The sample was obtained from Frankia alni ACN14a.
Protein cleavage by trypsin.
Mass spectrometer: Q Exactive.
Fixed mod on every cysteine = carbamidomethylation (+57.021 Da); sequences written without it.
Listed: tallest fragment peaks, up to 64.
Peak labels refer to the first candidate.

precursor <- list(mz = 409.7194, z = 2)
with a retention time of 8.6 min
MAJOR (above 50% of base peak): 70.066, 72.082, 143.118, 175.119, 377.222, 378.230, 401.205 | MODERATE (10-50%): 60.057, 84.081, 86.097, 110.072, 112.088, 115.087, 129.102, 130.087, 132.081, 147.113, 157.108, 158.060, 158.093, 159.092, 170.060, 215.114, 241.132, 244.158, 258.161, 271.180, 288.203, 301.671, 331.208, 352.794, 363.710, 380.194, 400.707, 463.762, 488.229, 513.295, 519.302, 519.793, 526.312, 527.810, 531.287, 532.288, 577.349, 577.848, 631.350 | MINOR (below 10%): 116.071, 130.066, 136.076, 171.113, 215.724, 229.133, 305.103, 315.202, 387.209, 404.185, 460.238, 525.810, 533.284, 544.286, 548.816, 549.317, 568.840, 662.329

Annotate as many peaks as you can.
* 175.119 = y1 +R
* 331.208 = y3 +VG
* 531.287 = y5 +AE
* 662.329 = y6 +M
* 488.229 = b4
* 157.108 = y1-H2O
* 158.093 = y1-NH3
* 215.114 = y2-NH3
* 401.205 = p-NH3++
* 72.082 = Imm-V
* 112.088 = Imm-R-NH3

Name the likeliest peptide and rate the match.
RMAEVGR (very strong)